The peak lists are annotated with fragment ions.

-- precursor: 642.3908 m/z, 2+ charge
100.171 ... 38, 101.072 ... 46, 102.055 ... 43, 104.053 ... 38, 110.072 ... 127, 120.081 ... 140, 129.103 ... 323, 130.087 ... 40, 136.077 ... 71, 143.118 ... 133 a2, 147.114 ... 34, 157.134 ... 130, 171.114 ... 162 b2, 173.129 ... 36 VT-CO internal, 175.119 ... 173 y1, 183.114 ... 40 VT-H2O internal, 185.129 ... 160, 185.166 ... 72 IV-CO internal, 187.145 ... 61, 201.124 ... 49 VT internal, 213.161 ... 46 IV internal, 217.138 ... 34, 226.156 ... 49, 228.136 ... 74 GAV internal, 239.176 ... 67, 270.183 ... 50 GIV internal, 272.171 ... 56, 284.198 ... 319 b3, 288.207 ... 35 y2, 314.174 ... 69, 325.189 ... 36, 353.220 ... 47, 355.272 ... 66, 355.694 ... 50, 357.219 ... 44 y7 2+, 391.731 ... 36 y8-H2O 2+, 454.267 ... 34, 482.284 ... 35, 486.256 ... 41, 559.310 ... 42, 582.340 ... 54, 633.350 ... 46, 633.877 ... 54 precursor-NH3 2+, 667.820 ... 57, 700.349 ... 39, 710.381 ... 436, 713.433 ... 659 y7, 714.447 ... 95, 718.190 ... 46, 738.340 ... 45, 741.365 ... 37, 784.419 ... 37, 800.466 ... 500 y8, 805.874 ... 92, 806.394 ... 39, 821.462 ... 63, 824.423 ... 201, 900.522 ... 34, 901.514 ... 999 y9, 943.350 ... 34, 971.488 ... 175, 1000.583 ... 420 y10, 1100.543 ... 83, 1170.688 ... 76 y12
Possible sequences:
#1 IGIVTSPTGAVLR (very strong, 99%)
Mods: none; Molecular formula: C57H102N16O17; Calculated mass: 1282.7609 Da; Precursor mass error: +4.8 ppm; Bonds covered: 8 of 12; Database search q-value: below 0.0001; Order not shown by the fragments: P7-V11

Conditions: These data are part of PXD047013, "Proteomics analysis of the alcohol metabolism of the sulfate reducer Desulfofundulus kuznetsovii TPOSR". Biological source: Desulfofundulus sp. TPOSR. The sample: strain: TPOSR (DSM 110707); genome: GCF_011393055.1; material: cells; treatment: lactate (20 mM) as electron donor; time: mid-exponential phase. Proteins were proteolysed with trypsin. Acquisition details: instrument Orbitrap Exploris 480, fragmentation HCD.